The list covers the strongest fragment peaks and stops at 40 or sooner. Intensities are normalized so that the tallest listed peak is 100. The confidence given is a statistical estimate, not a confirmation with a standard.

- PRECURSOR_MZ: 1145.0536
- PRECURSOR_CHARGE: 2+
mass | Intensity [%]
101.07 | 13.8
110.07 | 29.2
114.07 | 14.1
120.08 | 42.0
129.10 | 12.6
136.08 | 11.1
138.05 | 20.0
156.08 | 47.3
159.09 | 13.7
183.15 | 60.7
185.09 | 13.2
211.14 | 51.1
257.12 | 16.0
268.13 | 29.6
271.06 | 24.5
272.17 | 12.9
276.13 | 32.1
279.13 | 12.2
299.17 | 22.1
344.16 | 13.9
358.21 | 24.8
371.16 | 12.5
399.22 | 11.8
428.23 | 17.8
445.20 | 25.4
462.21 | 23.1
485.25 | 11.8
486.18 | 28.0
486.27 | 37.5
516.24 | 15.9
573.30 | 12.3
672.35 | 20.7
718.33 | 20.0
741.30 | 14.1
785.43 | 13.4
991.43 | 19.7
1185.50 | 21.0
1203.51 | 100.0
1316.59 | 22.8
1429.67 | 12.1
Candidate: TSPIFQWLIPDSADTTATSTH
Certainty: 0.99
Competing matches: none
Modified residues: none | Molecular formula: C102H153N25O35 | Monoisotopic mass: 2288.0961 Da | Precursor mass error: -1.5 ppm | Intensity explained: 82% | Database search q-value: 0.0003 | Protein: Deoxyribonuclease-1 (Dnase1, P21704) | Residues: 210-230 | Species: Rattus norvegicus | Precursor neutral mass: 2288.093 Da | Peptide ends: one end was not made by the enzyme | Residues whose order the peaks leave open: T1-I4, F5-W7, P10-D11, S12-D14
Ion assignments: immonium Q = 101.07, immonium H = 110.07, immonium F = 120.08, y1 = 156.08, immonium W = 159.09, internal PI-CO = 183.15, internal SP = 185.09, internal PI = 211.14, y2 = 257.12, b3-H2O = 268.13, internal FQ = 276.13, y3 = 344.16, internal PIF = 358.21, internal PDSA = 371.16, b4 = 399.22, internal QWL = 428.23, y4 = 445.20, internal FQW = 462.21, internal PDSAD = 486.18, internal PIFQ = 486.27, y5 = 516.24, internal PIFQW = 672.35, y7 = 718.33, internal PIFQWL = 785.43, y10 = 991.43, y12-H2O = 1185.50, y12 = 1203.51, y13 = 1316.59, y14 = 1429.67

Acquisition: Sample organism: Rattus norvegicus. Recorded for this sample: method: nanoLC-MS/MS, data-dependent acquisition, label-free. Protease used: trypsin.